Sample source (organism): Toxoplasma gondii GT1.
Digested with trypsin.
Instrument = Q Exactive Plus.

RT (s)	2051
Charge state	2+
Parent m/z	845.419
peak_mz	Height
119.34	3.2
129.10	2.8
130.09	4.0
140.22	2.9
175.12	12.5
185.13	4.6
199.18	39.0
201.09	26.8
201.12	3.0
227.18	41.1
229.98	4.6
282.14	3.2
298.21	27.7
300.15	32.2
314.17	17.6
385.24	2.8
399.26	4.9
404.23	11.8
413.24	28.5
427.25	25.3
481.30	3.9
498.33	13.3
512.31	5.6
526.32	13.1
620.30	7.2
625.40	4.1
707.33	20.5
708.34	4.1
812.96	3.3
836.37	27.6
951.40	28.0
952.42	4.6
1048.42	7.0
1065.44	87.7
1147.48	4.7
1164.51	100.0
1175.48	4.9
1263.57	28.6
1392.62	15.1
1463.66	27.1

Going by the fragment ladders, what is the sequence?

Since the precursor at m/z 845.419 has charge 2+, its neutral mass is 1688.823 Da.

Series: y; read from: C-terminus; start: water plus a proton (19.018):
y1 175.12: +156.10 = R
y3 404.23: +229.11 = possibly Q + T
y5 620.30: +216.07 = possibly D + T, or E + S
y6 707.33: +87.03 = S
y7 836.37: +129.04 = E
y8 951.40: +115.03 = D
y9 1065.44: +114.04 = N
y10 1164.51: +99.07 = V
y11 1263.57: +99.06 = V
y12 1392.62: +129.05 = E
y13 1463.66: +71.04 = A
Taking the last y ion from MH+ leaves 226.17 = possibly L/I + L/I

Reading the b ions from the N-terminus, with a proton (1.007) as the start:
b2 227.18: +226.17 = possibly L/I + L/I
b3 298.21: +71.03 = A
b4 427.25: +129.04 = E
b5 526.32: +99.07 = V
b6 625.40: +99.08 = V

That gives (226.17 Da)AEVVNDES(216.07 Da)(229.11 Da)R; these steps do not settle the rest.

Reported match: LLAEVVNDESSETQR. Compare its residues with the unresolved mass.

- LL: calculated 226.168, observed 226.17
- SE: calculated 216.075, observed 216.07
- TQ: calculated 229.106, observed 229.11
Peptide mass: 1688.822 Da (calculated).

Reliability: confident
Ion assignments: 175.12 is y1, 404.23 is y3, 620.30 is y5, 707.33 is y6, 836.37 is y7, 951.40 is y8, 1065.44 is y9, 1164.51 is y10, 1263.57 is y11, 1392.62 is y12, 1463.66 is y13, 227.18 is b2, 298.21 is b3, 427.25 is b4, 526.32 is b5, 625.40 is b6, 1048.42 is y9-NH3, 1147.48 is y10-NH3, 199.18 is a2, 498.33 is a5, 185.13 is int LA, 201.09 is int AE, 282.14 is int AEV-H2O, 300.15 is int AEV, 314.17 is int LAE, 413.24 is int LAEV